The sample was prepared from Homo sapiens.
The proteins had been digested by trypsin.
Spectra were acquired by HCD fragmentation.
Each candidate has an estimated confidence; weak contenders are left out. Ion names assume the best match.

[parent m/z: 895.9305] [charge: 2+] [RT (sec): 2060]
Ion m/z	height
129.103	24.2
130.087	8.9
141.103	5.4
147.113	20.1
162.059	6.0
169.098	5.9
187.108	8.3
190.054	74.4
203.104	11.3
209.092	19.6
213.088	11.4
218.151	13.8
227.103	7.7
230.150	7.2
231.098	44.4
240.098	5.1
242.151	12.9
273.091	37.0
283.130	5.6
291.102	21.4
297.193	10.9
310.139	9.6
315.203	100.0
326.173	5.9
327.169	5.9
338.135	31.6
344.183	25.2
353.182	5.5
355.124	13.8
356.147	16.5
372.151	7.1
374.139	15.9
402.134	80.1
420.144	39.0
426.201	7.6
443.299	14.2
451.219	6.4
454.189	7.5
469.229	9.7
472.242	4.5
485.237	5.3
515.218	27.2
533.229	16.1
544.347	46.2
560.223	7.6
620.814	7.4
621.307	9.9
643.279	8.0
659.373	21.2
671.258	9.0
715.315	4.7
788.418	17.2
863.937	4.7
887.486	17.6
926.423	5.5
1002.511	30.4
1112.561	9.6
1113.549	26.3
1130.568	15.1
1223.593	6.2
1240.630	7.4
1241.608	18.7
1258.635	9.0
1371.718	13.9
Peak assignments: 147.113 = y1; 218.151 = y2; 315.203 = y3; 443.299 = y4; 544.347 = y5; 659.373 = y6; 788.418 = y7; 887.486 = y8; 1002.511 = y9; 1130.568 = y10; 1258.635 = y11; 1371.718 = y12; 190.054 = b1; 291.102 = b2; 420.144 = b3; 533.229 = b4; 129.103 = y1-H2O; 130.087 = y1-NH3; 297.193 = y3-H2O; 1112.561 = y10-H2O; 1113.549 = y10-NH3; 1240.630 = y11-H2O; 1241.608 = y11-NH3; 620.814 = y11-H2O(2+); 621.307 = y11-NH3(2+); 227.103 = b2-CH4SO; 273.091 = b2-H2O; 356.147 = b3-CH4SO; 402.134 = b3-H2O; 469.229 = b4-CH4SO; 515.218 = b4-H2O; 643.279 = b5-H2O; 162.059 = a1; 863.937 = precursor-CH4SO(2+); 141.103 = int(PA-CO); 169.098 = int(PA); 203.104 = int(TE-CO); 213.088 = int(TE-H2O); 230.150 = int(TK); 231.098 = int(TE); 242.151 = int(LQ); 326.173 = int(TEL-H2O); 344.183 = int(TEL); 372.151 = int(QQD); 472.242 = int(TELQ); 485.237 = int(LQQD)
Putative peptide: (ac)-M(ox)TELQQDVEDTKPAK 99%
Molecular formula: C74H123N19O30S; Protein's organism: Homo sapiens; Neutral mass: 1789.846 Da; Stretches of unproven order: none